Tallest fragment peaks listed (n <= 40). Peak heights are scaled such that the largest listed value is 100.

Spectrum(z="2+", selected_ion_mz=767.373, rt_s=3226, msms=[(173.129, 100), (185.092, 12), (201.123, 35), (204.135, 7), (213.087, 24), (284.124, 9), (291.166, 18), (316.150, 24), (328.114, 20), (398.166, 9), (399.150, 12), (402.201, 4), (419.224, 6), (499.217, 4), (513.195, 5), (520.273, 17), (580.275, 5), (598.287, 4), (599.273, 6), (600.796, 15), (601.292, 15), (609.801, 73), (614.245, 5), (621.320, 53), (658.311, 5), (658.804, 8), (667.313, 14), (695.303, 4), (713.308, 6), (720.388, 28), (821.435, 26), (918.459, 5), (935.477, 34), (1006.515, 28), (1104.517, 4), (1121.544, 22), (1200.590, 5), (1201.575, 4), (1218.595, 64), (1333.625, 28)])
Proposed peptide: SIDPDANTVTTQSGK
Chance of being right: 99%
Not ruled out: none in contention
PTMs: none; Calculated monoisotopic mass: 1532.7318 Da; Organism: Aquifex aeolicus; Precursor neutral mass: 1532.731 Da
Matched peaks:
204.135 y2
291.166 y3
419.224 y4
520.273 y5
621.320 y6
720.388 y7
821.435 y8
935.477 y9
1006.515 y10
1121.544 y11
1218.595 y12
609.801 y12++
1333.625 y13
667.313 y13++
201.123 b2
316.150 b3
713.308 b7
402.201 y4-NH3
918.459 y9-NH3
1104.517 y11-NH3
1200.590 y12-H2O
1201.575 y12-NH3
600.796 y12-H2O++
601.292 y12-NH3++
658.311 y13-H2O++
658.804 y13-NH3++
695.303 b7-H2O
173.129 a2
185.092 int DP-CO
213.087 int DP
284.124 int PDA
328.114 int DPD
398.166 int PDAN
399.150 int DPDA
499.217 int PDANT
598.287 int PDANTV

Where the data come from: Organism(s): Aquifex aeolicus. Sample details: strain: VF5; material: cells; medium: SME mineral medium with thiosulfate under H2/CO2; time: late exponential phase; extract: total protein extract (5% SDS), S-Trap digestion. The proteins were cleaved with trypsin. Tandem mass spectra were obtained on Q Exactive by means of HCD fragmentation.